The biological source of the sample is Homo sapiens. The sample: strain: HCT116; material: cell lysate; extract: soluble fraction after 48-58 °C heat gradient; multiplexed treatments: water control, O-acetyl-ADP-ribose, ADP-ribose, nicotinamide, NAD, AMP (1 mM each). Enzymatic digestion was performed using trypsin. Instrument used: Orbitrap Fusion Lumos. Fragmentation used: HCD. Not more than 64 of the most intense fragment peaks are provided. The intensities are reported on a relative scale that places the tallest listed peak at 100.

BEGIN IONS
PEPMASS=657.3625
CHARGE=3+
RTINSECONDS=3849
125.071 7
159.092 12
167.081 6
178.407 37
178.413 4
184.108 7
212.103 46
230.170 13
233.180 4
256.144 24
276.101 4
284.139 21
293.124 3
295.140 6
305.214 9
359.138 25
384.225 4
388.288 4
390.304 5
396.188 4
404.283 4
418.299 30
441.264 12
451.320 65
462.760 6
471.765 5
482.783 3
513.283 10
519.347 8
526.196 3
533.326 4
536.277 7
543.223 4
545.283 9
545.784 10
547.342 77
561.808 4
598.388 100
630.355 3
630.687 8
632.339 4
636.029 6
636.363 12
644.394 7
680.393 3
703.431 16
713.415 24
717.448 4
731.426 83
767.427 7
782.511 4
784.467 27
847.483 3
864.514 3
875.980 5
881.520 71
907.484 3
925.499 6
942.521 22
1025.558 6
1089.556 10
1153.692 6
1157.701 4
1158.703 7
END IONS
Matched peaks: 159.092 is imm(W) | 184.108 is internal PN-CO | 212.103 is internal PN | 256.144 is internal PW-CO | 284.139 is internal PW | 305.214 is intact tag | 359.138 is internal PNM[Oxidation] | 384.225 is y3-NH3++ | 390.304 is a1+ | 396.188 is internal PSPN | 418.299 is b1+ | 441.264 is y4++ | 451.320 is y1+ | 519.347 is a2+ | 543.223 is internal PSPNM[Oxidation] | 547.342 is b2+ | 598.388 is y2+ | 636.029 is precursor-CH4SO+++ | 636.363 is precursor-CH4SO+++ iso1 | 644.394 is b3+ | 703.431 is a4+ | 713.415 is b4-H2O+ | 731.426 is b4+ | 784.467 is y3+ | 881.520 is y4+ | 925.499 is b6-NH3+ | 942.521 is b6+ | 1025.558 is b7-CH4SO+ | 1089.556 is b7+
Sequences that fit:
#1 [TMTpro]-LEPSPNM[Oxidation]PWFK[TMTpro], confident, 99%
Modifications: a TMTpro tag on the N-terminus, oxidation on M7 and a TMTpro tag on K11; Elemental formula: C80[13C]14H142N16[15N]4O23S; Cleavages seen: 9 of 10; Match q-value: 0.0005; Termini: one end was not made by the enzyme; Order taken from the database: P5-N6